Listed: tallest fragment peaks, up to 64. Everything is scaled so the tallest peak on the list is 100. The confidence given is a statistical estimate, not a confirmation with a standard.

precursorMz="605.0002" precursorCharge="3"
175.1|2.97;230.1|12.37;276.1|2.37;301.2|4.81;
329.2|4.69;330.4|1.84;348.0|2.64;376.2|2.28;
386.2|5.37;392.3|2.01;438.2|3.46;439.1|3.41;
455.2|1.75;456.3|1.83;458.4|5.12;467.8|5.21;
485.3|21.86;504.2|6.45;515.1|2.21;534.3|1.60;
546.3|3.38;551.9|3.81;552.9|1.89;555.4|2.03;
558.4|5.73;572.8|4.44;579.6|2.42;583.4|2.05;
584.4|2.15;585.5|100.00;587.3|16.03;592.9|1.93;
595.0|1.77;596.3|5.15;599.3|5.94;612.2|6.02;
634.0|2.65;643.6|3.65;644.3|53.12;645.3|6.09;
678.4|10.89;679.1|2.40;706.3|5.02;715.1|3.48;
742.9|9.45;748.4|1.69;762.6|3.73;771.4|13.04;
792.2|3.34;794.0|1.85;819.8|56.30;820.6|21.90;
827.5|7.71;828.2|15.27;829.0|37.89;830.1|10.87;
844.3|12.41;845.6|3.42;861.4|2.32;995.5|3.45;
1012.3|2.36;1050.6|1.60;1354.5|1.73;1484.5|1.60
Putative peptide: [TMT6plex]-VEADAEK[TMT6plex]PGPADR 0.99
Modifications: a TMT 6/10/11-plex tag on the N-terminus and a TMT 6/10/11-plex tag on K7
Monoisotopic mass: 1811.9783 Da
Precursor mass error: +0.2 ppm
Explained intensity: 54%
Bonds covered: 7 of 12
Source protein: Rho guanine nucleotide exchange factor 1 (Arhgef1, Q61210)
Location: 287-299
Organism: Mus musculus
Measured neutral mass: 1811.979 Da
Assigned peaks:
175.1	y1+ +R
515.1	y5+
612.2	y6+ +P
485.3	y7++ +K[TMT6plex]
585.5	y9++ +AE
742.9	y12++ +EAD
329.2	b1+ +[TMT6plex]-V
644.3	b4+ +EAD
844.3	b6+ +AE
762.6	b11++
819.8	b12++ +D
634.0	y10-H2O++
301.2	a1+
678.4	y11++ or b9++
599.3	p-H2O+++
645.3	b4+ isotope

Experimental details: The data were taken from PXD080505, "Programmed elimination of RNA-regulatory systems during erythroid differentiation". Species listed for the study: Homo sapiens and Mus musculus. Recorded for this sample: material: sorted blood reticulocytes; method: TMT multiplexed, SPS-MS3 with FAIMS; fraction: BPRP fraction 07. Proteolytic enzyme: trypsin. Fragmentation was done with CID. Expect fragment mass errors of up to 0.5 m/z.